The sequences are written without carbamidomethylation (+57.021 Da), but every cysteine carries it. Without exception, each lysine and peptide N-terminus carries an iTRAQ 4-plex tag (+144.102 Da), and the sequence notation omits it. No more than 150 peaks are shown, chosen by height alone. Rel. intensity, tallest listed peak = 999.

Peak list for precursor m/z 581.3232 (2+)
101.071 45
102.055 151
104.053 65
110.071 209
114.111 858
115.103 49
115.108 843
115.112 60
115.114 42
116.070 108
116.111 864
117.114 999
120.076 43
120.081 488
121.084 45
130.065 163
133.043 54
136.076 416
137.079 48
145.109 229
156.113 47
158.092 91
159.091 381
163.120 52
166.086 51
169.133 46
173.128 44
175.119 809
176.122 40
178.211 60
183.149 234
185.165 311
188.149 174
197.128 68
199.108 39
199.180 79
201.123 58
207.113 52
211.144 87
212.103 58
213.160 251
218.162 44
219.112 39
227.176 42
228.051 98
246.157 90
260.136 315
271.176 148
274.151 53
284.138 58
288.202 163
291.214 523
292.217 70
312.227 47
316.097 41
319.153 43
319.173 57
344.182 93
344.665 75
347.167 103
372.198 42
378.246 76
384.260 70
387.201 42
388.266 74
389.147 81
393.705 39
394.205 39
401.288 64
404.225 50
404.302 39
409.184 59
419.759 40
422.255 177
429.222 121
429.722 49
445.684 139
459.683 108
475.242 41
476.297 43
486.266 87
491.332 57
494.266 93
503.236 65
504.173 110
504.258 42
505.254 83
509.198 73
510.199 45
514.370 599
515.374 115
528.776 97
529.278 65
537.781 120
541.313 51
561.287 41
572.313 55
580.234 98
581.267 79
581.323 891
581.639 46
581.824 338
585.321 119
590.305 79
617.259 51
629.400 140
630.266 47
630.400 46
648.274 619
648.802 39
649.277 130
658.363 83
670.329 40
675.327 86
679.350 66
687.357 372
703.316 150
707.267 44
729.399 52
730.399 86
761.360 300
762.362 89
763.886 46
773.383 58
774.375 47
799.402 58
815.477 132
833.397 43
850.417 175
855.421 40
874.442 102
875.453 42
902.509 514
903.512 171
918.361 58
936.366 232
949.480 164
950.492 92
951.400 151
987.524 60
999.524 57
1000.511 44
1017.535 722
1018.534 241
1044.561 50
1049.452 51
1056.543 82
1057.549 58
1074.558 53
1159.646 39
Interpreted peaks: 114.11: reporter ion; 115.10: reporter ion; 115.11: reporter ion; 115.11: reporter ion; 115.11: reporter ion; 116.11: reporter ion; 117.11: reporter ion; 145.11: whole tag; 158.09: y1-NH3+; 159.09: immonium W; 175.12: y1+; 176.12: y1+ isotope; 260.14: b1+; 271.18: y2-NH3+; 288.20: y2+; 319.17: a2+; 347.17: b2+; 384.26: y3-NH3+; 389.15: internal SWD; 401.29: y3+; 505.25: a3+; 514.37: y4+; 515.37: y4+ isotope; 572.31: p-H2O++; 581.32: p++; 581.82: p++ isotope; 629.40: y5+; 630.27: b4-H2O+; 630.40: y5+ isotope; 648.27: b4+; 649.28: b4+ isotope; 761.36: b5+; 762.36: b5+ isotope; 815.48: y6+; 874.44: b6+; 875.45: b6+ isotope; 902.51: y7+; 903.51: y7+ isotope; 987.52: b7+
Suggested sequence: DSWDILIR
ID confidence: high, 99%
Modifications: only the fixed ones | Backbone bonds with an ion: 7 of 7 | Source protein: Protein O-mannosyl-transferase 1 (Pomt1, Q8R2R1) | Observed mass: 1160.632 Da | Order not fixed by the main ion series: none

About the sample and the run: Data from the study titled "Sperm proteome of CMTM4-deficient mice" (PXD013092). Species of origin: Mus musculus. The sample: material: sperm; itraq mix: Cmtm4 knockout and wild type. Protein cleavage by trypsin. Instrument: Q Exactive.